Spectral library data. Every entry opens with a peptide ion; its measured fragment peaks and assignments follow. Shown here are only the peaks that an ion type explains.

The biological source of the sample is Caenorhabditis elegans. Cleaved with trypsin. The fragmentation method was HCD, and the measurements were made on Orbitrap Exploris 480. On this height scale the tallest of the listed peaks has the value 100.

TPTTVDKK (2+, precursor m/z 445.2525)
  [129.102, 62] = y1-H2O
  [130.085, 16] = y1-NH3
  [147.112, 32] = y1
  [171.112, 54] = a2
  [181.097, 8] = b2-H2O
  [199.106, 43] = b2
  [244.129, 12] = internal DK
  [257.196, 9] = y2-H2O
  [258.182, 5] = y2-NH3
  [275.206, 71] = y2
  [282.144, 6] = b3-H2O
  [337.195, 13] = y6-H2O²⁺
  [343.196, 7] = internal VDK
  [346.200, 9] = y6²⁺
  [383.192, 6] = b4-H2O
  [385.722, 15] = y7-H2O²⁺
  [390.233, 9] = y3
  [394.727, 100] = y7²⁺
  [401.203, 7] = b4
  [436.246, 24] = precursor-H2O²⁺
  [482.254, 6] = b5-H2O
  [489.302, 12] = y4
  [514.248, 17] = internal PTTVD
  [590.347, 38] = y5
  [597.292, 5] = b6-H2O
  [615.300, 19] = b6
  [673.383, 11] = y6-H2O
  [691.394, 68] = y6
  [788.450, 14] = y7
Confidence: almost certain

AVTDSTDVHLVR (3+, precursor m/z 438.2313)
  [143.117, 100] = a2
  [171.076, 13] = internal ST-H2O
  [171.112, 28] = b2
  [173.127, 82] = internal VT-CO
  [175.118, 30] = y1
  [189.085, 17] = internal ST
  [201.122, 22] = internal VT
  [217.080, 24] = internal TD
  [262.667, 10] = y4²⁺
  [274.186, 9] = y2
  [286.102, 8] = internal TDS-H2O
  [304.112, 8] = internal TDS
  [312.202, 6] = y5²⁺
  [369.715, 5] = y6²⁺
  [387.269, 15] = y3
  [420.242, 6] = y7²⁺
  [463.755, 21] = y8²⁺
  [524.329, 30] = y4
  [562.787, 6] = y10-H2O²⁺
  [563.285, 6] = y10-H2O²⁺ 13C
  [571.791, 12] = y10²⁺
  [623.400, 15] = y5
  [738.419, 18] = y6
  [839.467, 8] = y7
  [926.505, 25] = y8
  [1041.531, 4] = y9
  [1042.530, 5] = y9 13C
Confidence: almost certain

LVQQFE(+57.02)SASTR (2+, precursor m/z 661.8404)
  [120.080, 10] = immonium F
  [159.075, 26] = internal SA
  [175.118, 25] = y1
  [185.164, 87] = a2
  [213.159, 41] = b2
  [228.134, 15] = internal VQ
  [257.124, 17] = internal QQ
  [276.167, 9] = y2
  [341.218, 22] = b3
  [363.198, 24] = y3
  [434.238, 16] = y4
  [521.267, 63] = y5
  [546.753, 81] = y9-H2O²⁺
  [555.760, 11] = y9²⁺
  [707.331, 53] = y6
  [854.395, 100] = y7
  [965.429, 11] = y8-NH3
  [982.454, 95] = y8
  [1093.479, 27] = y9-NH3
  [1110.507, 79] = y9
Confidence: highly likely

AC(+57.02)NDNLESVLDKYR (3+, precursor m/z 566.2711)
  [133.042, 22] = immonium C(cam)
  [136.075, 37] = immonium Y
  [175.118, 35] = y1
  [200.139, 14] = internal NL-CO
  [202.082, 11] = internal ND-CO
  [204.079, 53] = a2
  [228.134, 11] = internal NL
  [230.077, 55] = internal ND
  [232.074, 71] = b2
  [338.182, 23] = y2
  [344.118, 25] = internal NDN
  [347.696, 17] = y5²⁺
  [390.105, 9] = internal C(+57.02)ND
  [440.748, 21] = y7²⁺
  [457.203, 13] = internal NDNL
  [466.276, 47] = y3
  [505.268, 23] = y8²⁺
  [542.589, 20] = y13³⁺
  [561.812, 19] = y9²⁺
  [581.302, 59] = y4
  [618.832, 28] = y10²⁺
  [667.833, 11] = y11-NH3²⁺
  [676.343, 44] = y11²⁺
  [694.384, 91] = y5
  [724.359, 8] = y12-H2O²⁺
  [724.851, 42] = y12-NH3²⁺
  [733.364, 84] = y12²⁺
  [793.451, 32] = y6
  [804.870, 10] = y13-NH3²⁺
  [813.378, 18] = y13²⁺
  [880.485, 100] = y7
  [991.520, 14] = y8-H2O
  [1009.524, 86] = y8
  [1122.617, 24] = y9
  [1236.658, 9] = y10
Confidence: almost certain